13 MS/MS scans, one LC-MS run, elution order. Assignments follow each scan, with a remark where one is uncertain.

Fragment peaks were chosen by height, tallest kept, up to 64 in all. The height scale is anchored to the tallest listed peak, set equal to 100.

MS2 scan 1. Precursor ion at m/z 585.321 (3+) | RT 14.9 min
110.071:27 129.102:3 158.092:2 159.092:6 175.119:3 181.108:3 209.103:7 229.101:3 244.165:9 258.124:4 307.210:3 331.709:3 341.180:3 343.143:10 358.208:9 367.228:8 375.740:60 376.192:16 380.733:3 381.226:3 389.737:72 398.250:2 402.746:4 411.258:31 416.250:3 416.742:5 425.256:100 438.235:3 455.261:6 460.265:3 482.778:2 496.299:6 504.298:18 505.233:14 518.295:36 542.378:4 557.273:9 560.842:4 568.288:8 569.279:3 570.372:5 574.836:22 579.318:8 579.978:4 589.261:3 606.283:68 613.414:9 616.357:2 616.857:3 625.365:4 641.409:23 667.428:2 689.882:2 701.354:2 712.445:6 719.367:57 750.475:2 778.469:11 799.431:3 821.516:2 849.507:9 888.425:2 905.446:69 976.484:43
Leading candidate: RKTAIAHAWLTEGSGR, 99%
Calculated monoisotopic mass: 1752.9383 Da
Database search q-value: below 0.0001
Peak assignments: 175.119 (y1), 376.192 (y4), 505.233 (y5), 606.283 (y6), 719.367 (y7), 905.446 (y8), 976.484 (y9), 557.273 (y10++), 799.431 (y15++), 570.372 (b5), 641.409 (b6), 778.469 (b7), 389.737 (b7++), 849.507 (b8), 425.256 (b8++), 518.295 (b9++), 574.836 (b10++), 625.365 (b11++), 689.882 (b12++), 158.092 (y1-NH3), 589.261 (y6-NH3), 701.354 (y7-H2O), 888.425 (y8-NH3), 380.733 (b7-H2O++), 381.226 (b7-NH3++), 416.250 (b8-H2O++), 416.742 (b8-NH3++), 616.357 (b11-H2O++), 542.378 (a5), 613.414 (a6), 750.475 (a7), 579.318 (precursor-H2O+++), 181.108 (AH-CO internal), 209.103 (AH internal), 258.124 (AW internal), 110.071 (H immonium), 159.092 (W immonium), 616.857 (b11-H2O++ iso1)

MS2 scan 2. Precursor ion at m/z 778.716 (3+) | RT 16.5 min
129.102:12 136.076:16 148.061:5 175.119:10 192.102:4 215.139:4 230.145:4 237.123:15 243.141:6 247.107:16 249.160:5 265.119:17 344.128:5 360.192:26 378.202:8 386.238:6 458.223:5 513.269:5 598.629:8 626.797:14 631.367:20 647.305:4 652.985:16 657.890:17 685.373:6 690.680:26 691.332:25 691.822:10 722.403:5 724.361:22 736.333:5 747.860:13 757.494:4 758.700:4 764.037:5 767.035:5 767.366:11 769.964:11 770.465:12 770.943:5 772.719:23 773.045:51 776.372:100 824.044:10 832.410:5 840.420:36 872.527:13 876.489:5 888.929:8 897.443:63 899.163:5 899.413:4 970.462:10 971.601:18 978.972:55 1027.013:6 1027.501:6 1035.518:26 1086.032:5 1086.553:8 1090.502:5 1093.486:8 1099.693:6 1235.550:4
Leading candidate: YTLYNKGLEGASSSSTSEQRR, 99%
Calculated monoisotopic mass: 2333.1248 Da
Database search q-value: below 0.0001
Peak assignments: 175.119 (y1), 230.145 (y3++), 626.797 (y12++), 747.860 (y14++), 776.372 (y15++), 897.443 (y17++), 978.972 (y18++), 652.985 (y18+++), 1035.518 (y19++), 690.680 (y19+++), 1086.032 (y20++), 724.361 (y20+++), 265.119 (b2), 378.202 (b3), 840.420 (b7), 1235.550 (y12-NH3), 767.366 (y15-H2O++), 888.929 (y17-NH3++), 970.462 (y18-NH3++), 247.107 (b2-H2O), 360.192 (b3-H2O), 237.123 (a2), 772.719 (precursor-H2O+++), 773.045 (precursor-NH3+++), 215.139 (TL internal), 136.076 (Y immonium)

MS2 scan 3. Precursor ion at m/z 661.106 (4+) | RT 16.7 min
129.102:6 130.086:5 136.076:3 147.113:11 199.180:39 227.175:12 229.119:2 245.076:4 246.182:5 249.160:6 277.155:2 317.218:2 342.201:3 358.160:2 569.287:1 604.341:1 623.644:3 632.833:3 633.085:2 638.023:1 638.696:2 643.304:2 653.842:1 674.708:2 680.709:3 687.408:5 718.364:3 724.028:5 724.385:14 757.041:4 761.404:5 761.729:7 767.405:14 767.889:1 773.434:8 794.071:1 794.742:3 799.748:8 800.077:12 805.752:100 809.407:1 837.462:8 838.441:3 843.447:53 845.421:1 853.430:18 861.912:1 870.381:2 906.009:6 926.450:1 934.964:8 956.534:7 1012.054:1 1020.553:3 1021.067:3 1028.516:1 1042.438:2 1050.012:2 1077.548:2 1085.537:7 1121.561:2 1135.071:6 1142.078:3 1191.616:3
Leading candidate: ILDEMQTHKGDTTLKTRENLAVK, 99%
Calculated monoisotopic mass: 2640.3905 Da
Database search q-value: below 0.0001
Peak assignments: 147.113 (y1), 246.182 (y2), 317.218 (y3), 687.408 (y12++), 773.434 (y14++), 906.009 (y16++), 604.341 (y16+++), 956.534 (y17++), 638.023 (y17+++), 1020.553 (y18++), 680.709 (y18+++), 724.385 (y19+++), 767.405 (y20+++), 805.752 (y21+++), 843.447 (y22+++), 632.833 (y22++++), 227.175 (b2), 342.201 (b3), 129.102 (y1-H2O), 130.086 (y1-NH3), 1012.054 (y18-NH3++), 1142.078 (y20-NH3++), 199.180 (a2), 229.119 (LD internal), 245.076 (DE internal), 358.160 (LDE internal), 633.085 (y22++++ iso1)

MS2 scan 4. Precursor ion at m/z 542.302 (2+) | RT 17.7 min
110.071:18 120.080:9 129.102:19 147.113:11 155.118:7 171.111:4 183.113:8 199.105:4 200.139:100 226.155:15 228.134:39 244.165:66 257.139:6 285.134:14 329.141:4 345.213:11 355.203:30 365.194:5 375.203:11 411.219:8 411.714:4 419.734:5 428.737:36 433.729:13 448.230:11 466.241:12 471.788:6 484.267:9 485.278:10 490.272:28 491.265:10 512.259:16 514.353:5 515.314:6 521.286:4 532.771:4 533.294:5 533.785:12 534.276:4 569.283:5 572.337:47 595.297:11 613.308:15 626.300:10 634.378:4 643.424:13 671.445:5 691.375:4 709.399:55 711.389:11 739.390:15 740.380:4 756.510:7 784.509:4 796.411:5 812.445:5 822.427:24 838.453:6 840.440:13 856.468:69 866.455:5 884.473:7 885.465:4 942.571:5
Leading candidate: NIFHGGITPK, 99%
Calculated monoisotopic mass: 1082.5873 Da
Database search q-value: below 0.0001
Peak assignments: 147.113 (y1), 244.165 (y2), 345.213 (y3), 515.314 (y5), 572.337 (y6), 709.399 (y7), 355.203 (y7++), 856.468 (y8), 428.737 (y8++), 485.278 (y9++), 228.134 (b2), 375.203 (b3), 512.259 (b4), 569.283 (b5), 626.300 (b6), 739.390 (b7), 840.440 (b8), 129.102 (y1-H2O), 226.155 (y2-H2O), 838.453 (y8-H2O), 419.734 (y8-H2O++), 822.427 (b8-H2O), 411.714 (b8-H2O++), 200.139 (a2), 484.267 (a4), 711.389 (a7), 812.445 (a8), 533.294 (precursor-H2O++), 533.785 (precursor-NH3++), 171.111 (GI internal), 199.105 (TP internal), 257.139 (FH-CO internal), 285.134 (FH internal), 365.194 (HGGI internal), 110.071 (H immonium), 120.080 (F immonium)

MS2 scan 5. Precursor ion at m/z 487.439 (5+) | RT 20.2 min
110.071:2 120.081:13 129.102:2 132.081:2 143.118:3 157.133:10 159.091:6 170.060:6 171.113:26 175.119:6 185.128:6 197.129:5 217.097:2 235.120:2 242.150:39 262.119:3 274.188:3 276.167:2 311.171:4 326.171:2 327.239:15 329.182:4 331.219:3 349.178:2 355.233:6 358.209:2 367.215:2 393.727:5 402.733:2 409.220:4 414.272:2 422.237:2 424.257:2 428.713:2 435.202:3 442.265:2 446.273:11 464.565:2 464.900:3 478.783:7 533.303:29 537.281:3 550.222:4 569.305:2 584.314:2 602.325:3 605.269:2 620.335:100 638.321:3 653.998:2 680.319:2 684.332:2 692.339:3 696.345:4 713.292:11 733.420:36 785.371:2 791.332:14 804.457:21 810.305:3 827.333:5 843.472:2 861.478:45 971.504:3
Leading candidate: WATDSRPIDPEGHPHVTQFSR, 90%
Calculated monoisotopic mass: 2432.1622 Da
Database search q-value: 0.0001
Peak assignments: 175.119 (y1), 409.220 (y3), 537.281 (y4), 638.321 (y5), 971.504 (y8), 696.345 (y12++), 464.565 (y12+++), 653.998 (y17+++), 692.339 (y18+++), 110.071 (H immonium), 120.081 (F immonium), 159.091 (W immonium), 464.900 (y12+++ iso1)

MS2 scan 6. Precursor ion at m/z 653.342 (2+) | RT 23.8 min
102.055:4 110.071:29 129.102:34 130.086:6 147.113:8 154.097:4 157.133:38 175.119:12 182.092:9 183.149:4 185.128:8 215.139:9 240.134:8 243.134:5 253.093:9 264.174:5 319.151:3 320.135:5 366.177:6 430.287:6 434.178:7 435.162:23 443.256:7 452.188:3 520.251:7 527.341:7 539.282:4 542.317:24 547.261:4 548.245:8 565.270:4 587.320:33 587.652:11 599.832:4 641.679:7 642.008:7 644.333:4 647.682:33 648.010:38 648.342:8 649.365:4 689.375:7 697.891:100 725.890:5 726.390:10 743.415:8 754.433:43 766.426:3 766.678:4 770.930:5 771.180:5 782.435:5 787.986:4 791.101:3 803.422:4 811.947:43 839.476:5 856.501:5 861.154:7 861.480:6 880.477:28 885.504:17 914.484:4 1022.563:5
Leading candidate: MTAAWVTDRVR, 40%
Peak assignments: 175.119 (y1), 430.287 (y3), 914.484 (y7-NH3), 644.333 (precursor-H2O++)
Further peaks fit a co-eluting peptide: QAHDIPVDNIISEPVRR [z=3] - 452.188 (b4), 527.341 (y4), 565.270 (b5), 743.415 (y6), 856.501 (y7)

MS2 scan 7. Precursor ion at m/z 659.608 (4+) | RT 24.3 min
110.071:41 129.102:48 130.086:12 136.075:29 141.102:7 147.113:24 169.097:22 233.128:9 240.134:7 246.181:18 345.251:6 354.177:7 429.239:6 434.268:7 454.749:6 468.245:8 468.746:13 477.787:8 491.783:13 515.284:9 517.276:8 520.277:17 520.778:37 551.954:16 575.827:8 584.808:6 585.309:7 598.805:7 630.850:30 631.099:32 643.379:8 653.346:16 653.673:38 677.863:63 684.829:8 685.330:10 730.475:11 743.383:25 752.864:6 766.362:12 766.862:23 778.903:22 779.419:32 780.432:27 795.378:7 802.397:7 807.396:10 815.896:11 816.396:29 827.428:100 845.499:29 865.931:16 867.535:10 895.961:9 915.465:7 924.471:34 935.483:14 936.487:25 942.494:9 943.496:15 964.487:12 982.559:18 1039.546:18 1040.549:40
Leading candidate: DHRPLLLHPAMPASIEINNRGQR, 90%
Calculated monoisotopic mass: 2634.3925 Da
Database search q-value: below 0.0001
Peak assignments: 429.239 (y7++), 677.863 (y12++), 743.383 (y13++), 778.903 (y14++), 827.428 (y15++), 551.954 (y15+++), 895.961 (y16++), 630.850 (y22++++), 845.499 (b7), 982.559 (b8), 491.783 (b8++), 575.827 (b10++), 584.808 (y10-H2O++), 585.309 (y10-NH3++), 943.496 (y17-H2O++), 110.071 (H immonium), 631.099 (y22++++ iso1)
Further peaks fit a co-eluting peptide: KGSLEKYEPYGDYVVVK [z=3] - 147.113 (y1), 246.181 (y2), 345.251 (y3), 515.284 (b5), 643.379 (b6), 935.483 (b8), 942.494 (y8), 1039.546 (y9)

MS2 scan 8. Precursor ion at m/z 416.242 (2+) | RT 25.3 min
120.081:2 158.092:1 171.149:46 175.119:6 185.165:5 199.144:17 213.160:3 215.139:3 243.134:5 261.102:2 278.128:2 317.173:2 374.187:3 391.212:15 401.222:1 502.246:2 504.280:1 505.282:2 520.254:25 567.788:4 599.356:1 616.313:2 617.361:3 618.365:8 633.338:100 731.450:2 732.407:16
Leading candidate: VVLEICR, 99%
Calculated monoisotopic mass: 830.4684 Da
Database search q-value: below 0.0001
Peak assignments: 175.119 (y1), 278.128 (y2), 391.212 (y3), 520.254 (y4), 633.338 (y5), 317.173 (y5++), 732.407 (y6), 199.144 (b2), 158.092 (y1-NH3), 261.102 (y2-NH3), 374.187 (y3-NH3), 502.246 (y4-H2O), 616.313 (y5-NH3), 171.149 (a2), 185.165 (VL-CO internal), 213.160 (VL internal), 215.139 (LE-CO internal), 243.134 (LE internal)

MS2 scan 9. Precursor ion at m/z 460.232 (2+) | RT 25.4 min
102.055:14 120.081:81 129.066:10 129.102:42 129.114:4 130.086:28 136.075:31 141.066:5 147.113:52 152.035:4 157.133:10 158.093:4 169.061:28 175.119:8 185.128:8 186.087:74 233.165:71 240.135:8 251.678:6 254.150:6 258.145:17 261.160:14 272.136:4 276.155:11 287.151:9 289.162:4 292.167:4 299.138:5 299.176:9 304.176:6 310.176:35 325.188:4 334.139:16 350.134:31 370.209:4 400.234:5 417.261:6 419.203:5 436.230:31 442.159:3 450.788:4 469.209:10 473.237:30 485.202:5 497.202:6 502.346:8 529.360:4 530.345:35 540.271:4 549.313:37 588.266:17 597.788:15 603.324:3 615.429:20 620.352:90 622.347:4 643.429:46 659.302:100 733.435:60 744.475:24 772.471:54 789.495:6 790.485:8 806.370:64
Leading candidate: LFADYYK, 99%
Calculated monoisotopic mass: 918.4487 Da
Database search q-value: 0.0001
Peak assignments: 147.113 (y1), 310.176 (y2), 473.237 (y3), 588.266 (y4), 659.302 (y5), 806.370 (y6), 261.160 (b2), 129.102 (y1-H2O), 130.086 (y1-NH3), 292.167 (y2-H2O), 233.165 (a2), 334.139 (FAD internal), 350.134 (ADY internal), 442.159 (DYY internal), 497.202 (FADY internal), 120.081 (F immonium), 136.075 (Y immonium)
Further peaks fit a co-eluting peptide: GQIAIFNR [z=2] - 175.119 (y1), 186.087 (b2), 289.162 (y2), 370.209 (b4), 436.230 (y3), 549.313 (y4), 620.352 (y5), 733.435 (y6)

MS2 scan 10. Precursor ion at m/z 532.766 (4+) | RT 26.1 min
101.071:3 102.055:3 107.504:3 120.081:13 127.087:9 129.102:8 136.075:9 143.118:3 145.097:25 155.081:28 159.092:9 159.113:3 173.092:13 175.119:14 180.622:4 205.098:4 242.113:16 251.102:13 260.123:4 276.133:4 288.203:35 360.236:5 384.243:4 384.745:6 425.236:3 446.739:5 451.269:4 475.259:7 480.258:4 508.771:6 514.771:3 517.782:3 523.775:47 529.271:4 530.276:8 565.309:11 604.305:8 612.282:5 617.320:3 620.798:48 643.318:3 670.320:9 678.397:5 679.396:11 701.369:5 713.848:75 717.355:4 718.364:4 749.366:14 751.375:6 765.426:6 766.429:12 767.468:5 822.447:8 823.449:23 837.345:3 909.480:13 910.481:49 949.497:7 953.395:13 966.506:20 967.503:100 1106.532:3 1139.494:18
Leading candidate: DYWKEDEKGILFEDGKR, 90%
Calculated monoisotopic mass: 2127.0273 Da
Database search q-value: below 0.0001
Peak assignments: 175.119 (y1), 360.236 (y3), 180.622 (y3++), 475.259 (y4), 159.092 (y4+++), 604.305 (y5), 751.375 (y6), 517.782 (y9++), 617.320 (y15+++), 837.345 (b6), 251.102 (a2), 102.055 (E immonium), 120.081 (F immonium), 136.075 (Y immonium)

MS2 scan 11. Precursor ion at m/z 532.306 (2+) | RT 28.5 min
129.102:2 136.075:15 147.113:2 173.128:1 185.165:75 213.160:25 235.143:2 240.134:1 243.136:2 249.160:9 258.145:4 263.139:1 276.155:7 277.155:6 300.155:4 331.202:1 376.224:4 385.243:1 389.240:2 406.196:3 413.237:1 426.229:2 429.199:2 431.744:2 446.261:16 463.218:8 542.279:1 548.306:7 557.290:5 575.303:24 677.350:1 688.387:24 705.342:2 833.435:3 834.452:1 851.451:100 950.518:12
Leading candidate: LVYLEGIEK, 99%
Calculated monoisotopic mass: 1062.5961 Da
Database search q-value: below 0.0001
Peak assignments: 147.113 (y1), 276.155 (y2), 389.240 (y3), 446.261 (y4), 575.303 (y5), 688.387 (y6), 851.451 (y7), 426.229 (y7++), 950.518 (y8), 213.160 (b2), 376.224 (b3), 129.102 (y1-H2O), 258.145 (y2-H2O), 557.290 (y5-H2O), 833.435 (y7-H2O), 185.165 (a2), 235.143 (VY-CO internal), 243.136 (LE internal), 249.160 (YL-CO internal), 263.139 (VY internal), 277.155 (YL internal), 300.155 (LEG internal), 406.196 (YLE internal), 413.237 (LEGI internal), 429.199 (EGIE internal), 463.218 (YLEG internal), 136.075 (Y immonium)

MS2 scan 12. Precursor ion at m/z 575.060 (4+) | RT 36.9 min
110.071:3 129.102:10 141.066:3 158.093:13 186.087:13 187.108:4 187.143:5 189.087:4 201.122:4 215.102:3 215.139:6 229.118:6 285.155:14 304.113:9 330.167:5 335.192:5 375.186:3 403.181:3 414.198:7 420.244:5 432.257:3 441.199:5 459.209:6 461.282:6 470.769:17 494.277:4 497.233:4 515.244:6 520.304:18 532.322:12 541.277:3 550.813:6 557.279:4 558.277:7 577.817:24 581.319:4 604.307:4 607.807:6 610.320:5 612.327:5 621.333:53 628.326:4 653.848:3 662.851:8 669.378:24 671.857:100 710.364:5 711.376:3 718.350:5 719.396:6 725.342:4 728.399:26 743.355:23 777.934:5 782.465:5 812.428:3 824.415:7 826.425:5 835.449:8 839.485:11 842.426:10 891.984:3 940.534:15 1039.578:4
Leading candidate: NAVETLDVITSDVTGIHATGRK, 99%
Calculated monoisotopic mass: 2296.2023 Da
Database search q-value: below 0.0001
Peak assignments: 461.282 (y4), 532.322 (y5), 669.378 (y6), 335.192 (y6++), 782.465 (y7), 839.485 (y8), 420.244 (y8++), 940.534 (y9), 470.769 (y9++), 520.304 (y10++), 577.817 (y11++), 621.333 (y12++), 671.857 (y13++), 728.399 (y14++), 777.934 (y15++), 835.449 (y16++), 891.984 (y17++), 186.087 (b2), 285.155 (b3), 414.198 (b4), 515.244 (b5), 628.326 (b6), 743.355 (b7), 842.426 (b8), 129.102 (y1-H2O), 612.327 (y12-H2O++), 662.851 (y13-H2O++), 719.396 (y14-H2O++), 497.233 (b5-H2O), 610.320 (b6-H2O), 725.342 (b7-H2O), 824.415 (b8-H2O), 158.093 (a2), 187.108 (DV-CO internal), 187.143 (TL-CO internal), 189.087 (TS internal), 201.122 (VT internal), 215.102 (DV internal), 215.139 (TL internal), 229.118 (VE internal), 304.113 (TSD internal), 330.167 (VET internal), 403.181 (TSDV internal), 459.209 (ETLD internal), 110.071 (H immonium)

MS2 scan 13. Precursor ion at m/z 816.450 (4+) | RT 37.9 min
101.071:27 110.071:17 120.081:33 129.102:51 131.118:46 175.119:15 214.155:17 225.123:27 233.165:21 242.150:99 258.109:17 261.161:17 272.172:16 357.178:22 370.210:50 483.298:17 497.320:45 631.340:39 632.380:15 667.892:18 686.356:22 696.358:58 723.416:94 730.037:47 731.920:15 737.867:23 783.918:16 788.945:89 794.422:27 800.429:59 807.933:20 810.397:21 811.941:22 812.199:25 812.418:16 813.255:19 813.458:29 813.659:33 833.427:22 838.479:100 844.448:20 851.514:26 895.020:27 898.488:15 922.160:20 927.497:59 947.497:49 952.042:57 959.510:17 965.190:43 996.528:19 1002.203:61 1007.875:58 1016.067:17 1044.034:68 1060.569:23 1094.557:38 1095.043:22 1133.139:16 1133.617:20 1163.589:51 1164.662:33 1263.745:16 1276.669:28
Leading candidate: LQQLSGNKESFQNLVNQAVAEIKPEPPRK, 90%
Calculated monoisotopic mass: 3261.7470 Da
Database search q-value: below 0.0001
Peak assignments: 497.320 (y4), 723.416 (y6), 851.514 (y7), 1164.662 (y10), 1263.745 (y11), 632.380 (y11++), 667.892 (y12++), 731.920 (y13++), 788.945 (y14++), 838.479 (y15++), 895.020 (y16++), 952.042 (y17++), 1016.067 (y18++), 898.488 (y24+++), 927.497 (y25+++), 965.190 (y26+++), 1007.875 (y27+++), 242.150 (b2), 370.210 (b3), 483.298 (b4), 737.867 (b13++), 129.102 (y1-H2O), 225.123 (b2-NH3), 214.155 (a2), 811.941 (precursor-H2O++++), 812.199 (precursor-NH3++++), 101.071 (Q immonium), 120.081 (F immonium)

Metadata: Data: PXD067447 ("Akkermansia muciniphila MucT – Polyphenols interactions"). Sample species: Akkermansia muciniphila ATCC BAA-835. Experimental condition: strain: MucT (ATCC BAA-835); material: cells; medium: basal medium; treatment: vehicle control; time: 21 h. Digestion: trypsin. Fragmentation: HCD; instrument: Orbitrap Exploris 480.